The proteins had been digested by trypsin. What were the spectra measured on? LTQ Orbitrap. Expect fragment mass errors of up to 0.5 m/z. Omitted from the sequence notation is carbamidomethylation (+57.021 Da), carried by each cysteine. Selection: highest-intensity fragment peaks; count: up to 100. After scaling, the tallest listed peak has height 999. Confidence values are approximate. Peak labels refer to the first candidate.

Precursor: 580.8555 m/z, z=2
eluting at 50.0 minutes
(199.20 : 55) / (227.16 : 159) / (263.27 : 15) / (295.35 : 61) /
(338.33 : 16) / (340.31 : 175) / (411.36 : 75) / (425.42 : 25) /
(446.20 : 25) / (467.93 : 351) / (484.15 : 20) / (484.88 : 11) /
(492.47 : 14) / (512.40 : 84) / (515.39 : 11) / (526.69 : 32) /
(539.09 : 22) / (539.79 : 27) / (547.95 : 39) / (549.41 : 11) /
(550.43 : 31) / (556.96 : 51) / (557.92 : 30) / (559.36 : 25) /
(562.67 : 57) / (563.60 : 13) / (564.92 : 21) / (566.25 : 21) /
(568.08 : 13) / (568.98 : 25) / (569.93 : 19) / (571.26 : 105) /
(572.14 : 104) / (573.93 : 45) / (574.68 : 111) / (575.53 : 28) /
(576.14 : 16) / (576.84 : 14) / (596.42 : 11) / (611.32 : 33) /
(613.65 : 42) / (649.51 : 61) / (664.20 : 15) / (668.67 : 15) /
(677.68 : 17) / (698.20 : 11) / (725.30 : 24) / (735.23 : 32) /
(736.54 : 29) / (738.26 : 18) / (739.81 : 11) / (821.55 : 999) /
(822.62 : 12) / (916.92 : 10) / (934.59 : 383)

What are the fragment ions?
199.20: a2, 227.16: b2, 340.31: b3, 411.36: y7(2+), 467.93: y8(2+), 512.40: y4, 550.43: b5, 611.32: y5, 649.51: b6, 736.54: b7, 821.55: y7, 822.62: y7 M+1, 934.59: y8

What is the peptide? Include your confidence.
LILPLVSSYR
Confidence in the match: secure, 99%

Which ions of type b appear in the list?
b2, b3, b5, b6 and b7.